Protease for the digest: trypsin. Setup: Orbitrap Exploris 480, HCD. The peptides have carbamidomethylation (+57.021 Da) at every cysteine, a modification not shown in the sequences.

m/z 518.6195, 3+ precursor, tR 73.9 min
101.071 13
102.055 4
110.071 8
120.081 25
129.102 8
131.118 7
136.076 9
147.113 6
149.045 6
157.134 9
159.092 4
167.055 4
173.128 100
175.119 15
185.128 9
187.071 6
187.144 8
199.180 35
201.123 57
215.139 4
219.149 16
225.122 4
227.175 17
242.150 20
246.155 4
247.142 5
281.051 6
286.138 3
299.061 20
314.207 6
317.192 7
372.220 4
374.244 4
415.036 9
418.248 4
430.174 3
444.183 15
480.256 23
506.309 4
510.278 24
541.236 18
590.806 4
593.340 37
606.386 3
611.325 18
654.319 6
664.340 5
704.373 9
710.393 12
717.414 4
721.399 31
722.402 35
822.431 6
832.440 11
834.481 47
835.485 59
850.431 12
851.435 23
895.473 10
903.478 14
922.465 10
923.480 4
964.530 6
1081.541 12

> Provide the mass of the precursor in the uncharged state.
1552.837 Da, where the mass equals 3 times (m/z − 1.00728).

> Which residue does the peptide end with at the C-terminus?
Arginine (R)

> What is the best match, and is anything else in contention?
  LLFVGEGQVTPTHR, probability 99%

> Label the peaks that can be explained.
[(199.180, "a2"), (120.081, "imm F"), (510.278, "y4"), (611.325, "y5"), (227.175, "b2"), (175.119, "y1"), (101.071, "imm Q"), (710.393, "y6"), (1081.541, "y10"), (895.473, "y8"), (110.071, "imm H"), (664.340, "y12++"), (590.806, "y11++"), (374.244, "b3"), (102.055, "imm E"), (286.138, "internal-VGE")]
Looks chimeric with: TVLQLYAAR, 2+, precursor 517.80. Ions: b2 201.123, y2 246.155, b3 314.207, y3 317.192, y4 480.256, y5 593.340, y6 721.399, y7 834.481